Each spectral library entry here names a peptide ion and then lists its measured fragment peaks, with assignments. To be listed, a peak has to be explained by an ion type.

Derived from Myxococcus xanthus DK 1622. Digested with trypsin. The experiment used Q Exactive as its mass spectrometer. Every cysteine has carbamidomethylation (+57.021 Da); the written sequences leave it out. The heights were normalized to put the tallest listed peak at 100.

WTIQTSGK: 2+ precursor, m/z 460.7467
84.081	22 (Imm-K-NH3)
86.097	71 (Imm-L/I)
101.071	20 (Imm-Q)
129.102	32 (y(1)-H2O)
130.086	12 (y(1)-NH3)
147.113	21 (y(1))
159.092	100 (Imm-W)
204.134	33 (y(2))
260.139	9 (a(2))
291.166	20 (y(3))
392.214	28 (y(4))
503.246	16 (y(5)-NH3)
520.275	17 (y(5))
633.356	33 (y(6))
734.404	27 (y(7))
Match confidence: almost certain, 99%